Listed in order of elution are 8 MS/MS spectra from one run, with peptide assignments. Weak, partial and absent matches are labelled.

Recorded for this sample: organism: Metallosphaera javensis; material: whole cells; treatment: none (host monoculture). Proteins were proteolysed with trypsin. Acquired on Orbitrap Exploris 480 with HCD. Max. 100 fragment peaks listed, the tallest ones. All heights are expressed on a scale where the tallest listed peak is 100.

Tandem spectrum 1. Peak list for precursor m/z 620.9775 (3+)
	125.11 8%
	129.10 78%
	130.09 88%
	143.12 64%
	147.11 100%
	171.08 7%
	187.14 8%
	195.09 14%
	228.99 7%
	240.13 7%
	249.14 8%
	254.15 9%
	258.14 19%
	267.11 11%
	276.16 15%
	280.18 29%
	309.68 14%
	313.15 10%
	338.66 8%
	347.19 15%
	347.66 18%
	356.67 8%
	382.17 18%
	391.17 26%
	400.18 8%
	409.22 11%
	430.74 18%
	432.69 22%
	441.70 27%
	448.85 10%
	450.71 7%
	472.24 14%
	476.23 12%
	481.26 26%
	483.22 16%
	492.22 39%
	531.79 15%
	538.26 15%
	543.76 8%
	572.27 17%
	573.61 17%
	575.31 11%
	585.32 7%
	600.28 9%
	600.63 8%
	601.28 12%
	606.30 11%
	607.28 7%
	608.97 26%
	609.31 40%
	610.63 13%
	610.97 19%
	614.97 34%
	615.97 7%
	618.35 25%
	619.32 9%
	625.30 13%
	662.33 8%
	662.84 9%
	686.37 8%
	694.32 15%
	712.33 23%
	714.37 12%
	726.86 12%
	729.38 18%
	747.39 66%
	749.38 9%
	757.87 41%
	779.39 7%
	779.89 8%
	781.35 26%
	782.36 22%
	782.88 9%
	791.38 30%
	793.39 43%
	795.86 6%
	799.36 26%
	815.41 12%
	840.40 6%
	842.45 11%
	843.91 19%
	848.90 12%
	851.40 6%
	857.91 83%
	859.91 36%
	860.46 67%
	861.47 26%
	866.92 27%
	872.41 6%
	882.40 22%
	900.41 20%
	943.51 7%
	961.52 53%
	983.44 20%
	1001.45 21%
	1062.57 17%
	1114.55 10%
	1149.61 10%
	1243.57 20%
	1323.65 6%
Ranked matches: {"K[+14.0157]HEESSSTTLEK[+14.0157]EAEK": "85%", "another sequence or form": "15%"}
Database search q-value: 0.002; Order not shown by the fragments: none
Peak identities: 129.10 = y1-H2O; 130.09 = y1-NH3; 147.11 = y1; 258.14 = y2-H2O; 267.11 = HE internal; 276.16 = y2; 280.18 = b2; 309.68 = y5++; 313.15 = b5++; 347.19 = y3; 347.66 = b6-H2O++; 356.67 = b6++; 391.17 = b7-H2O++; 400.18 = b7++; 409.22 = b3; 430.74 = y7++; 441.70 = b8-H2O++; 450.71 = b8++; 476.23 = y4; 481.26 = y8++; 492.22 = b9-H2O++; 531.79 = y9++; 538.26 = b4; 573.61 = y15+++; 575.31 = y10++; 607.28 = b5-H2O; 614.97 = p-H2O+++; 618.35 = y5; 625.30 = b5; 662.33 = y12++; 662.84 = y12++ M+1; 694.32 = b6-H2O; 712.33 = b6; 726.86 = y13++; 729.38 = y6-H2O; 747.39 = y6; 757.87 = b13++; 781.35 = b7-H2O; 791.38 = y14++; 793.39 = b14++; 799.36 = b7; 848.90 = b15-H2O++; 851.40 = y15-NH3++; 857.91 = b15++; 859.91 = y15++; 872.41 = a8; 882.40 = b8-H2O; 900.41 = b8; 943.51 = y8-H2O; 961.52 = y8; 983.44 = b9-H2O; 1001.45 = b9; 1062.57 = y9; 1114.55 = b10; 1149.61 = y10; 1243.57 = b11; 1323.65 = y12

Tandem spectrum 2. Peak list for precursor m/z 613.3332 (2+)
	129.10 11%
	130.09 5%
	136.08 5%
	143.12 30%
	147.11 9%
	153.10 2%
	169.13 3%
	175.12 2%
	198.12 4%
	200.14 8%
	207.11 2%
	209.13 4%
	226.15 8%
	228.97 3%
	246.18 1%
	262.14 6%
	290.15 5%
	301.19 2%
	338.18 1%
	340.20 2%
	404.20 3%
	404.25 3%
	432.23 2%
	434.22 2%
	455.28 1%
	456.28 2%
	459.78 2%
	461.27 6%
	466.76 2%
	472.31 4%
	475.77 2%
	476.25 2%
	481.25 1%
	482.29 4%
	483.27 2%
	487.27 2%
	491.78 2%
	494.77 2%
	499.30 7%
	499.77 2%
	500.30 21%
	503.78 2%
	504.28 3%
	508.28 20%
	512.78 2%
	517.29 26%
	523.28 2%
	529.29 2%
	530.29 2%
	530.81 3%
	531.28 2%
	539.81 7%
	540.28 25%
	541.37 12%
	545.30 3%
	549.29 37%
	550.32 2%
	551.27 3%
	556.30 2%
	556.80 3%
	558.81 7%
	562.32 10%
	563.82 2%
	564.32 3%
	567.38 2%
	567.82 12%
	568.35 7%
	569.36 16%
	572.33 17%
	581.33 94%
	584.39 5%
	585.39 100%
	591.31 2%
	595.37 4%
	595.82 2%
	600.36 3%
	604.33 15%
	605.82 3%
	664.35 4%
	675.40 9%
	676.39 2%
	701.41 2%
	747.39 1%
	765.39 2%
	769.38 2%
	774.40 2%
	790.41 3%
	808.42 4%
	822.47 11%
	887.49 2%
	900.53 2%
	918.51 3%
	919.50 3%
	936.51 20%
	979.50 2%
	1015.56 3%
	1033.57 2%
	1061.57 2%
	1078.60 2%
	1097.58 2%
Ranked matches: {"M[+15.9949]K[+14.0157]NFLTGK[+14.0157]DK": "85%", "another sequence or form": "15%"}
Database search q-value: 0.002; Order not shown by the fragments: none
Peak identities: 129.10 = y1-H2O; 130.09 = y1-NH3; 147.11 = y1; 226.15 = b2-CH4SO; 262.14 = y2; 290.15 = b2; 301.19 = TGK[+14.0157] internal; 340.20 = b3-CH4SO; 404.20 = b3; 404.25 = y3; 461.27 = y4; 487.27 = b4-CH4SO; 530.81 = y9-H2O++; 531.28 = b9-H2O++; 539.81 = y9++; 540.28 = b9++; 551.27 = b4; 562.32 = y5; 581.33 = p-CH4SO++; 604.33 = p-H2O++; 664.35 = b5; 675.40 = y6; 747.39 = b6-H2O; 765.39 = b6; 822.47 = y7; 900.53 = b8-CH4SO; 918.51 = y8-H2O; 919.50 = y8-NH3; 936.51 = y8; 1015.56 = b9-CH4SO

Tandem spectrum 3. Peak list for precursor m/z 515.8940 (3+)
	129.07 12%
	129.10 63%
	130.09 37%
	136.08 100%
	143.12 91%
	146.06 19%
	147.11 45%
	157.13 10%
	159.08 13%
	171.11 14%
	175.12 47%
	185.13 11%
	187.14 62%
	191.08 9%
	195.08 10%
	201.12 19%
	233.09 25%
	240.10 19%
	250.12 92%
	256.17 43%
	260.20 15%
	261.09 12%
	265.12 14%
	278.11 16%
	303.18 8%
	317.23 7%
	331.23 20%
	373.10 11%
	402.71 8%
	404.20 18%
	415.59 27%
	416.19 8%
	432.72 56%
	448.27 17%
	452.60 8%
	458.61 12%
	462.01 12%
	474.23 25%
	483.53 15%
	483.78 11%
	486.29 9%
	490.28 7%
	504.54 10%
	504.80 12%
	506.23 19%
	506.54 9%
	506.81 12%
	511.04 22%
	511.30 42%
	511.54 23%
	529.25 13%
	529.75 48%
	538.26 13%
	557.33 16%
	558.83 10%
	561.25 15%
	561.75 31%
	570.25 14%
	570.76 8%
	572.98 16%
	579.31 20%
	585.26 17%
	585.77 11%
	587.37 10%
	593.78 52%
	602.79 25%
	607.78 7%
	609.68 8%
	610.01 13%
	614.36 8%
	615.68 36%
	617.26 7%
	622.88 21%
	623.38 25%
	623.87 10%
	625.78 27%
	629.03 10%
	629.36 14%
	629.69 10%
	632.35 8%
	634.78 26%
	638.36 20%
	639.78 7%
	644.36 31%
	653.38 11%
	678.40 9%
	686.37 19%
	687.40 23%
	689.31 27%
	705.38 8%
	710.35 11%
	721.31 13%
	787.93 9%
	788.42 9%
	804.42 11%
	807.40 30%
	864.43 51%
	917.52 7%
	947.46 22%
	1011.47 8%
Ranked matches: {"NYEQM[+15.9949]GPMMMK[+14.0157]R": "90%"}
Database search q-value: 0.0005; Order not shown by the fragments: N1-Y2, E3-Q4
Peak identities: 136.08 = Y immonium; 175.12 = y1; 250.12 = a2; 261.09 = b2-NH3; 278.11 = b2; 317.23 = y2; 404.20 = y6++; 432.72 = y7++; 448.27 = y3; 474.23 = y8-CH4SO++; 506.23 = y8++; 561.75 = y9-NH3++; 579.31 = y4; 602.79 = y10-CH4SO++; 625.78 = y10-H2O++; 634.78 = y10++; 710.35 = y5; 807.40 = y6; 864.43 = y7; 947.46 = y8-CH4SO; 1011.47 = y8

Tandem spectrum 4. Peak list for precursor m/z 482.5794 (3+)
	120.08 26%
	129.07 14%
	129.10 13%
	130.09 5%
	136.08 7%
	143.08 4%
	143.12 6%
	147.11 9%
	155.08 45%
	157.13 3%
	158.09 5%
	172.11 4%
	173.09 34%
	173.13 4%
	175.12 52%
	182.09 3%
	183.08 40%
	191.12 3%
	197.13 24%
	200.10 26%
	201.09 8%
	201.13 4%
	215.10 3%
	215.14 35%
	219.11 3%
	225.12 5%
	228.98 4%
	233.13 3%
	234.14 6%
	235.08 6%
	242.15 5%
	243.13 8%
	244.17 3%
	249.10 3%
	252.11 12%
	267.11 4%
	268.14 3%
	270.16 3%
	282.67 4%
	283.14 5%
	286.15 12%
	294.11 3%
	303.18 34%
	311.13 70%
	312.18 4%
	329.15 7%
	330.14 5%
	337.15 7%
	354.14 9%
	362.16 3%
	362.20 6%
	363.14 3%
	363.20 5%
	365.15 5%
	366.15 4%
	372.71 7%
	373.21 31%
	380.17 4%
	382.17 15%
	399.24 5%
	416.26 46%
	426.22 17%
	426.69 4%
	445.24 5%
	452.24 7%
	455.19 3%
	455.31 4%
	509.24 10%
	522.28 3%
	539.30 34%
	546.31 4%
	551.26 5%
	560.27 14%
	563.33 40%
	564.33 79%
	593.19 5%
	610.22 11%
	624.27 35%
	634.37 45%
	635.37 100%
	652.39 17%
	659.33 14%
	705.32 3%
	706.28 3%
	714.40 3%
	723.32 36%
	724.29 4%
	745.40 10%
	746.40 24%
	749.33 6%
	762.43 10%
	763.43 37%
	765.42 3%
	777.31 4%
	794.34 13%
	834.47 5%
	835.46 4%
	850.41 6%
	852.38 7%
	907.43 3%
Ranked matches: {"NHQN[+0.9840]DLAILNHR": "85%", "NHQ[+0.9840]NDLAILNHR": "10%"}
Localization is not certain.
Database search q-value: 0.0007; Order not shown by the fragments: N1-H2, N4-D5, L6-A7
Peak identities (first sequence): 158.09 = y1-NH3; 175.12 = y1; 235.08 = b2-NH3; 252.11 = b2; 270.16 = y4++; 312.18 = y2; 363.14 = b3-NH3; 380.17 = b3; 426.22 = y3; 522.28 = y4-NH3; 539.30 = y4; 593.19 = b5-NH3; 610.22 = b5; 652.39 = y5; 706.28 = b6-NH3; 777.31 = b7-NH3; 794.34 = b7; 907.43 = b8

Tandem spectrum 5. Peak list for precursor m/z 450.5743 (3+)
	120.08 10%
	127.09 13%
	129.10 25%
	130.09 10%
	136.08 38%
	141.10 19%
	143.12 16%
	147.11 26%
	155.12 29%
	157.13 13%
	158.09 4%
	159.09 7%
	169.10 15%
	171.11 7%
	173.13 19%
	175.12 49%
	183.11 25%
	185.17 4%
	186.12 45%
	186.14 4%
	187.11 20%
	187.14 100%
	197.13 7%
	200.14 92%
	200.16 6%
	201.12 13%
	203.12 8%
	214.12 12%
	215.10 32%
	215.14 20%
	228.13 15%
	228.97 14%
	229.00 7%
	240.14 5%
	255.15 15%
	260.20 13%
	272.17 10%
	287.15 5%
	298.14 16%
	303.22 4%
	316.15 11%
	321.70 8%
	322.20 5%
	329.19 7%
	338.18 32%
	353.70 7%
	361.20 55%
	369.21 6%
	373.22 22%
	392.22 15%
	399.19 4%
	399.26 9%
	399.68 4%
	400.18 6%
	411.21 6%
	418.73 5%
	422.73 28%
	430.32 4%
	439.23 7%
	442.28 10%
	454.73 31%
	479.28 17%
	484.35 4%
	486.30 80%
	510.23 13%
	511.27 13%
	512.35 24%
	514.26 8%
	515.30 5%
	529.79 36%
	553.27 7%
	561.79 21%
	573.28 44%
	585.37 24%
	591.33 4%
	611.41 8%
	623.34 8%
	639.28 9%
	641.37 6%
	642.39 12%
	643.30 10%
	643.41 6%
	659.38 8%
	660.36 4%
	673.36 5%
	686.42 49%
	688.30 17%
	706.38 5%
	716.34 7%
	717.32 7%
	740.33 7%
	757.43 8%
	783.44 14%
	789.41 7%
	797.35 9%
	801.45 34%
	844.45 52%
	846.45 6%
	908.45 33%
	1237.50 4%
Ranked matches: {"NITISDEM[+15.9949]IK[+14.0157]R": "70%", "another sequence or form": "30%"}
Peak identities: 158.09 = y1-NH3; 175.12 = y1; 200.14 = a2; 228.13 = b2; 321.70 = y5-CH4SO++; 353.70 = y5++; 411.21 = y6++; 422.73 = y7-CH4SO++; 430.32 = y3; 454.73 = y7++; 479.28 = y8-CH4SO++; 511.27 = y8++; 529.79 = y9-CH4SO++; 561.79 = y9++; 706.38 = y5; 757.43 = y6-CH4SO; 844.45 = y7-CH4SO; 908.45 = y7

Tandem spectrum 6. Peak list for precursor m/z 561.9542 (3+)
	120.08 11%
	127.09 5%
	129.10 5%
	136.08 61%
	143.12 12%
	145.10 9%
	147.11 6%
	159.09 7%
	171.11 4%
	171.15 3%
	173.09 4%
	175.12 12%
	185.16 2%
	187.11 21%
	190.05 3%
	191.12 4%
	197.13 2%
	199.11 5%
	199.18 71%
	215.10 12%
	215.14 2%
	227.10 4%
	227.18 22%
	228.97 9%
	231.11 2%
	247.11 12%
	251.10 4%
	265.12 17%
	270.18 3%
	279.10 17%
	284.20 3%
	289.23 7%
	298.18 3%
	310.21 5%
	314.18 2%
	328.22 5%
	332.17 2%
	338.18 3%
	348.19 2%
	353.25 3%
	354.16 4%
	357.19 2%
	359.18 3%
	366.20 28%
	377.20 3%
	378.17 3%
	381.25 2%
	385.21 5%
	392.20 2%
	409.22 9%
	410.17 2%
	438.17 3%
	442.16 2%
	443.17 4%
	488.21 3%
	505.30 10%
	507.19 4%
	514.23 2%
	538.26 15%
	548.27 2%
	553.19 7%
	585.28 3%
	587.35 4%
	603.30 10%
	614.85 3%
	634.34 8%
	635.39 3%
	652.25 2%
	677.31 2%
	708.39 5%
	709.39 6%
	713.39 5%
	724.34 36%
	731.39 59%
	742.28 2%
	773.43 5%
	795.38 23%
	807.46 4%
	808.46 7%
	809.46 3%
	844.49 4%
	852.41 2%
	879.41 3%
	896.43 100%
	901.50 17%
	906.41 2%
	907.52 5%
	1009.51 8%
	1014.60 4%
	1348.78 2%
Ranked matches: none found

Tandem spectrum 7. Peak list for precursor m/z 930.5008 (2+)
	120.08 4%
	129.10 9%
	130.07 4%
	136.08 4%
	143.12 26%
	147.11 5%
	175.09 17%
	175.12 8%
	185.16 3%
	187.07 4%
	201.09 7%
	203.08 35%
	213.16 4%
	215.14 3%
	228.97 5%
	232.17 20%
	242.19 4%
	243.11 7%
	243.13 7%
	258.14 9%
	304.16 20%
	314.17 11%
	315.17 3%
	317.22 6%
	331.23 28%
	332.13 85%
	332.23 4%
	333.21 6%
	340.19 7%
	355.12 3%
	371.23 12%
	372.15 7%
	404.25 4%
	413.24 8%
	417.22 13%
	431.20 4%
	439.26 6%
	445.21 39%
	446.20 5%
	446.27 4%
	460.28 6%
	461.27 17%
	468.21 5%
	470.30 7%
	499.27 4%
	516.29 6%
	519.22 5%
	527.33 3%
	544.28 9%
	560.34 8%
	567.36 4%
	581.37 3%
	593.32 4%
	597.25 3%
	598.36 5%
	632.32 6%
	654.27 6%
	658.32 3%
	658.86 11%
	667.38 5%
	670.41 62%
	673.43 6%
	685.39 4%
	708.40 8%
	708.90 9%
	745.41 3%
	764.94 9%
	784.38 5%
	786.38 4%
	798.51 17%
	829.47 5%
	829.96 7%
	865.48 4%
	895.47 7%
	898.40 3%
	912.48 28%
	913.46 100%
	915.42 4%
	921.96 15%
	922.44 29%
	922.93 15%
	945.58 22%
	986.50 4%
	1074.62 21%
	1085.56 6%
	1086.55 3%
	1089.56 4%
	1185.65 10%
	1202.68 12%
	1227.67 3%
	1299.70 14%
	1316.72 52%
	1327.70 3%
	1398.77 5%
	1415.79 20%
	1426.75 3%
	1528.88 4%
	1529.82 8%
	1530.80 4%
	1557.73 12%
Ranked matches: {"MAELVNQEFKPLEVK[+14.0157]A": "90%"}
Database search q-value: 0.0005; Order not shown by the fragments: M1-A2, P11-L12, K15-A16
Peak identities: 120.08 = F immonium; 175.09 = a2; 185.16 = LV-CO internal; 201.09 = AE internal; 203.08 = b2; 213.16 = LV internal; 215.14 = y2-NH3; 232.17 = y2; 242.19 = VK[+14.0157] internal; 243.11 = NQ internal; 243.13 = EL internal; 314.17 = AEL internal; 331.23 = y3; 332.13 = b3; 340.19 = PLE internal; 371.23 = EVK[+14.0157] internal; 372.15 = NQE internal; 413.24 = AELV internal; 417.22 = a4; 439.26 = PLEV internal; 445.21 = b4; 460.28 = y4; 516.29 = a5; 519.22 = NQEF internal; 544.28 = b5; 581.37 = PLEVK[+14.0157] internal; 658.32 = b6; 658.86 = y11++; 670.41 = y6; 708.40 = y12++; 708.90 = y12++ M+1; 764.94 = y13++; 786.38 = b7; 798.51 = y7; 898.40 = b8-NH3; 915.42 = b8; 945.58 = y8; 1074.62 = y9; 1185.65 = y10-NH3; 1202.68 = y10; 1299.70 = y11-NH3; 1316.72 = y11; 1398.77 = y12-NH3; 1415.79 = y12; 1528.88 = y13

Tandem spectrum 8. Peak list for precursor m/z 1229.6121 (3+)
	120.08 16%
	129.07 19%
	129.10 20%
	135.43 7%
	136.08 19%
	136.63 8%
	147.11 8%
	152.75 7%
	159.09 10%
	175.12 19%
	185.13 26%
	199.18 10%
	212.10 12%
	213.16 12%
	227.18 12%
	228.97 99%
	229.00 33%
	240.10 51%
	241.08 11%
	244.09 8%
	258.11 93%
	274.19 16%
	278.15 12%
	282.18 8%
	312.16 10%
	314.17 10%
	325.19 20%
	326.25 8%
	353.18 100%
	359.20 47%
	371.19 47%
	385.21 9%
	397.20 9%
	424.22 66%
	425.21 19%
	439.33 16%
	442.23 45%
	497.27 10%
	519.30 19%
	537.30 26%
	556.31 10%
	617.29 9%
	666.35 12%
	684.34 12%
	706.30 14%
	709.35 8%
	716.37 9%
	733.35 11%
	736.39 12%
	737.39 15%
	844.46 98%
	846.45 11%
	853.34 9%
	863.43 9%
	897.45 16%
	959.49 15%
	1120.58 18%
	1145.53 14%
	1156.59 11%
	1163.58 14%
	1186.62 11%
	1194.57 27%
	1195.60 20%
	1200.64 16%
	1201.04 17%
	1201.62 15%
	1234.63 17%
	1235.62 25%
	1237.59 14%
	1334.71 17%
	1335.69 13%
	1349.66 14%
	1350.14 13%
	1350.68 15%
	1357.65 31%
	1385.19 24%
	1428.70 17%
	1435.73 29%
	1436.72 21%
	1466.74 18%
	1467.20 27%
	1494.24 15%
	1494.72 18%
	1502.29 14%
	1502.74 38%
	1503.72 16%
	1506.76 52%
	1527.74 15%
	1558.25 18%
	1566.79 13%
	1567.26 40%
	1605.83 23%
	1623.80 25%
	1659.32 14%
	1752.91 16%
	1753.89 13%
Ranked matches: {"EQLAIEAYANALESLVM[+15.9949]ILVENAGFDPIDQLMK and a sodium ion in place of a proton (+21.982 Da), position not fixed by the fragments": "40%", "another sequence or form": "60%"}
Peak identities: 120.08 = F immonium; 129.10 = y1-H2O; 136.08 = Y immonium; 147.11 = y1; 240.10 = b2-H2O; 241.08 = b2-NH3; 258.11 = b2; 278.15 = y2; 314.17 = AIE internal; 326.25 = ILV internal; 353.18 = b3-H2O; 371.19 = b3; 385.21 = AIEA internal; 424.22 = b4-H2O; 442.23 = b4; 519.30 = y4; 537.30 = b5-H2O; 617.29 = y5-NH3; 666.35 = b6-H2O; 737.39 = b7-H2O; 844.46 = y7; 959.49 = y8; 1156.59 = b11-H2O; 1163.58 = y10; 1234.63 = y11; 1349.66 = y24++; 1385.19 = y25++; 1466.74 = y26++; 1503.72 = b14; 1558.25 = y28-NH3++; 1566.79 = y28++